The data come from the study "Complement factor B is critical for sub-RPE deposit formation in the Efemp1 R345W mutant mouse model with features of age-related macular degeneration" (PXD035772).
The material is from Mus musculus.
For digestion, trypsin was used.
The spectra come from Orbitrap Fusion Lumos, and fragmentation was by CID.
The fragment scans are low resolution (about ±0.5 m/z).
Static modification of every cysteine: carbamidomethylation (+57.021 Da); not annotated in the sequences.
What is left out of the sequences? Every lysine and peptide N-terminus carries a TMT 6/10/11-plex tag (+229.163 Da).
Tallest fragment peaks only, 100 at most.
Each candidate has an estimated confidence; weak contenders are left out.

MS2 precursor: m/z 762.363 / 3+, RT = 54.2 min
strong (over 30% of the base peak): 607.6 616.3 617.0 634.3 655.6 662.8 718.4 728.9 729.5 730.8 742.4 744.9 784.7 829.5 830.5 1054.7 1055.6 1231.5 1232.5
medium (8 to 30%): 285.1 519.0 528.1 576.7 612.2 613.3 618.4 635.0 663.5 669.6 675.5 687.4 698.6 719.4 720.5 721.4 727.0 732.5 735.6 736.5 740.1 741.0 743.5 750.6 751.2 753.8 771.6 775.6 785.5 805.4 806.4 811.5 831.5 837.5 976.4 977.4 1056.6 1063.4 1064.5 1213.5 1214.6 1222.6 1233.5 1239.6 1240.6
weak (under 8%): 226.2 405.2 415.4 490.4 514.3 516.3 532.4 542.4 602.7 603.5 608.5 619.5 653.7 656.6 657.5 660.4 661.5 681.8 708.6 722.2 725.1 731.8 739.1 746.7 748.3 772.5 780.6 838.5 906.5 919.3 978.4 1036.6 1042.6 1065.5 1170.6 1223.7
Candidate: LAAGAESPQPASGNSPSEDDR
Chance of being right: 99%
Monoisotopic mass: 2284.0770 Da | Share of listed intensity explained: 49% | Cleavages seen: 11 of 20 | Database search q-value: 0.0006 | Protein: Protein kinase C epsilon type (Prkce, P16054) | Protein positions: 323-343 | Measured neutral mass: 2284.067 Da | Stretches of unproven order: L1-G4, A5-E6, P8-Q9, P16-E18, D19-R21
Labelled peaks: 405.2 is y3+, 532.4 is y10++, 542.4 is b4+, 576.7 is b10++, 616.3 is y12++, 655.6 is b12++, 718.4 is y6+, 719.4 is y6+ iso1, 728.9 is y14++, 741.0 is b14++, 742.4 is b6+, 743.5 is b6+ iso1, 775.6 is b15-H2O++, 784.7 is b15++, 805.4 is y7+, 806.4 is y7+ iso1, 811.5 is b7-H2O+, 829.5 is b7+, 830.5 is b7+ iso1, 919.3 is y8+, 976.4 is y9+, 977.4 is y9+ iso1, 1036.6 is b9-H2O+, 1054.7 is b9+, 1055.6 is b9+ iso1, 1063.4 is y10+, 1064.5 is y10+ iso1, 1213.5 is y12-H2O+, 1214.6 is y12-NH3+, 1222.6 is b11+, 1223.7 is b11+ iso1, 1231.5 is y12+, 1232.5 is y12+ iso1